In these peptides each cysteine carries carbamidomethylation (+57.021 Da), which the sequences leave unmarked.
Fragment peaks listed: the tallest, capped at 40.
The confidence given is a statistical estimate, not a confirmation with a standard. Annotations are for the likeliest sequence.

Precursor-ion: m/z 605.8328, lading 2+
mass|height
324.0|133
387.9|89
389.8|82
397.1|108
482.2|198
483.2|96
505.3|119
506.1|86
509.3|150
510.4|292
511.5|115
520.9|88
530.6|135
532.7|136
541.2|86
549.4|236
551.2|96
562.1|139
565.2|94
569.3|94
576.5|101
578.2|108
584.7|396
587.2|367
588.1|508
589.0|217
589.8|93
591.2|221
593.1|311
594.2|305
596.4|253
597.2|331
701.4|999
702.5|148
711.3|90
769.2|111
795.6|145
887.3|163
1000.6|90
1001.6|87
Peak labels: 324.0 [b3], 482.2 [a4], 510.4 [b4], 511.5 [b4 iso1], 549.4 [y10 2+], 597.2 [parent-H2O 2+], 701.4 [y7], 702.5 [y7 iso1], 887.3 [y8], 1000.6 [y9]
Candidates, best first:
1. LPLWPSAEAAR: fairly confident
Mods: none
Mass error: +0.4 ppm
Intensity explained: 36%
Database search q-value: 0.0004
Protein match: fructokinase (KP509_12G042500, A0A8T2TL62)
Position in protein: 262-272
Precursor neutral mass: 1209.651 Da

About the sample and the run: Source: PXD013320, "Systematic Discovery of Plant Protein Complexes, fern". This sample is of Ceratopteris richardii origin. The sample: run type: fraction series; material: frond extract; extract: native extract, size exclusion chromatography. Peptides were generated by digestion with trypsin. The data come from Orbitrap Fusion. The fragment scans are low resolution (about ±0.5 m/z).